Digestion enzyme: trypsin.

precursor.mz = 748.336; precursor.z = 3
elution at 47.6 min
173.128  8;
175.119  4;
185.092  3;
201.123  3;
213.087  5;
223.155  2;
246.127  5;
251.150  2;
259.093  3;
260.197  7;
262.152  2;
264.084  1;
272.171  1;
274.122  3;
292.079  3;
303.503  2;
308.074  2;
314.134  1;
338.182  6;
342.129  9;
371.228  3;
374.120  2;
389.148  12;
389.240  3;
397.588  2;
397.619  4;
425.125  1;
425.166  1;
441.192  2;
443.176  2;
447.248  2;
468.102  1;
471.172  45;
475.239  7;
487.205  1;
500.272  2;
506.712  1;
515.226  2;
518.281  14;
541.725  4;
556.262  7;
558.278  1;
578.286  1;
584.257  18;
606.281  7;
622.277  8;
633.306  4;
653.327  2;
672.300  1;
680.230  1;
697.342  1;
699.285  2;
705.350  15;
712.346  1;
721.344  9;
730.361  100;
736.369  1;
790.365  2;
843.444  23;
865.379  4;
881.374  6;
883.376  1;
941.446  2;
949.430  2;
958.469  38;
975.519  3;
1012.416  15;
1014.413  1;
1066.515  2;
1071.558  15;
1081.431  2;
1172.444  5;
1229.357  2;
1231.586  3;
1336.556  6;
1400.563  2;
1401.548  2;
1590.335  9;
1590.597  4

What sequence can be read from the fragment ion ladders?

For the precursor at m/z 748.336 in charge state 3+, the neutral mass is 2241.986 Da.

y fragments, read from the C-terminus, starting with one water and one proton (19.018):
y2 260.197: +241.179 = a gap, perhaps K + L/I
y3 389.240: +129.043 = E
y4 518.281: +129.041 = E
y5 633.306: +115.025 = D
y6 730.361: +97.055 = P
y7 843.444: +113.083 = L/I
y8 958.469: +115.025 = D
y9 1071.558: +113.089 = L/I
y10 1231.586: +160.028 = C(+57.02)
From the last y ion to the whole peptide (MH+): 1011.41 = an unassigned stretch

Here is the b series, read from the N-terminus and starting from a proton (1.007):
b2 201.123: +200.116 = a gap, perhaps L/I + S, or T + V
b3 338.182: +137.059 = H
b4 475.239: +137.057 = H
b5 622.277: +147.038 = M(+15.99)
b6 721.344: +99.067 = V
b7 881.374: +160.030 = C(+57.02)
b8 1012.416: +131.042 = M
b9 1172.444: +160.028 = C(+57.02)
b11 1400.563: +228.119 = a gap, perhaps D + L/I, or E + V

That gives <gap 200.116>HHM(ox)VC(cam)MC(cam)LDLPDEE<gap 241.179>; these steps do not settle the rest. Mass does not tell L from I, so L stands for either.

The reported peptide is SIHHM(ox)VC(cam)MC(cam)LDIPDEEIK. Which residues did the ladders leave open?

200.116: SI, 200.116 by calculation
241.179: IK, 241.179 by calculation
The whole peptide comes to 2241.989 Da, against 2241.986 measured.

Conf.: almost certain
Assigned peaks:
173.13,a2
185.09,internal PD-28
201.12,b2
213.09,internal PD
223.16,internal IH-28
246.13,internal C(cam)L-28
251.15,internal IH
259.09,internal EE
260.20,y2
264.08,internal C(cam)M-28
274.12,internal C(cam)L
292.08,internal C(cam)M
338.18,b3
342.13,internal PDE
371.23,y3-18
374.12,internal DEE
389.15,internal C(cam)LD
389.24,y3
441.19,b7^2
447.25,a4
471.17,internal PDEE
475.24,b4
487.21,internal DEEI
500.27,y4-18
506.71,b8^2
518.28,y4
558.28,b5-64
584.26,internal PDEEI
622.28,b5
633.31,y5
712.35,y6-18
721.34,b6
730.36,y6
843.44,y7
881.37,b7
941.45,y8-17
958.47,y8
1012.42,b8
1071.56,y9
1172.44,b9
1231.59,y10
1336.56,b11-64
1400.56,b11